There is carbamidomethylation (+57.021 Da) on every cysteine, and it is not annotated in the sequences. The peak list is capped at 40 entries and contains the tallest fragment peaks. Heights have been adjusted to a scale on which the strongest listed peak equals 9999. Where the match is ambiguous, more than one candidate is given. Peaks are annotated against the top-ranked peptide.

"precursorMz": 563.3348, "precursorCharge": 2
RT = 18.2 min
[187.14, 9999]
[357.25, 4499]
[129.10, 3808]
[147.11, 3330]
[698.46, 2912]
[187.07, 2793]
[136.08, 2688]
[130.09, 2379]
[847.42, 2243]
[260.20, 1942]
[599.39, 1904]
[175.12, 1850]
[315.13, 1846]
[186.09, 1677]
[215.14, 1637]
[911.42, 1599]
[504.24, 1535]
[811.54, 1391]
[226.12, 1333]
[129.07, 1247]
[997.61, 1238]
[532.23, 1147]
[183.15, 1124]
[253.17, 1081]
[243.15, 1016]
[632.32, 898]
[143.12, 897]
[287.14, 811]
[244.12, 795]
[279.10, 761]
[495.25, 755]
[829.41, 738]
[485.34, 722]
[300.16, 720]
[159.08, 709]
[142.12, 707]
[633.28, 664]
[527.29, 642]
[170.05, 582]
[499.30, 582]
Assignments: 147.11 = y1 +K; 260.20 = y2 +I; 357.25 = y3 +P; 485.34 = y4 +K; 599.39 = y5 +N; 698.46 = y6 +V; 811.54 = y7 +I; 997.61 = y9 +GE; 499.30 = y9(2+); 129.07 = b2 +GA; 186.09 = b3 +G; 315.13 = b4 +E; 527.29 = b6 +IV; 129.10 = y1-H2O; 130.09 = y1-NH3; 287.14 = a4; 300.16 = int GEI
Possible peptides:
1. GAGEIVNKPIK	99%
Monoisotopic mass: 1124.6554 Da; Backbone bonds with an ion: 9 of 10; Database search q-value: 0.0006; Precursor neutral mass: 1124.655 Da

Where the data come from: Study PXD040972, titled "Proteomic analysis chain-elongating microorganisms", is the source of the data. Sample conditions: organism: Clostridium kluyveri-dominated enrichment culture; material: cell pellet; medium: mineral medium. Proteolysis: trypsin. Instrument used: Q Exactive. Fragmentation used: HCD.